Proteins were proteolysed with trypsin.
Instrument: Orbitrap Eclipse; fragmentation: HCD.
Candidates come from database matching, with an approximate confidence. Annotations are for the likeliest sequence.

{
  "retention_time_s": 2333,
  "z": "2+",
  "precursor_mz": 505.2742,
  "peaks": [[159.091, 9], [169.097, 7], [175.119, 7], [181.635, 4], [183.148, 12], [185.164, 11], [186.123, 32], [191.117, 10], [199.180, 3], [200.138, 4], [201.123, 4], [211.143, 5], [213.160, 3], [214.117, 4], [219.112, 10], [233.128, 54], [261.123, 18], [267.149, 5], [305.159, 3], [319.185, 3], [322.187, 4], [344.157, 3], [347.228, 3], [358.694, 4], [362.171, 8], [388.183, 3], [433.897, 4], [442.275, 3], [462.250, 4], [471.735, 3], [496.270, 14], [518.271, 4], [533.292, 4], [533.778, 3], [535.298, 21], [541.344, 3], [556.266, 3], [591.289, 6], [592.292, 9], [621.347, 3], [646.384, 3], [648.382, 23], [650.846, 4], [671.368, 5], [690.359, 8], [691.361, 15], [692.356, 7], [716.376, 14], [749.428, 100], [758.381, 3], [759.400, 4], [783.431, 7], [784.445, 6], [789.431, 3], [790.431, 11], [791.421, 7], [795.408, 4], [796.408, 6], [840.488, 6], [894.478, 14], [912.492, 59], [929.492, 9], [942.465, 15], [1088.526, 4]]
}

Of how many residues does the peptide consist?
The peptide is 8 residues long.

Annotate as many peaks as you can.
749.428 -> y6; 912.492 -> y7; 233.128 -> a2; 186.123 -> int NV-CO; 648.382 -> y5; 535.298 -> y4; 261.123 -> b2; 894.478 -> y7-H2O; 496.270 -> precursor-H2O++; 362.171 -> b3; 175.119 -> y1; 214.117 -> int NV; 518.271 -> y4-NH3; 322.187 -> y2; 344.157 -> b3-H2O; 305.159 -> y2-NH3

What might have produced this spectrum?
PYTINVFR 99%

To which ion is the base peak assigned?
m/z 749.428 is y6: the last 6 residues (TINVFR), charge 1+.

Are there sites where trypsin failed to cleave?
Missed sites: 0.

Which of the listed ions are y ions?
y1, y2, y4, y5, y6 and y7.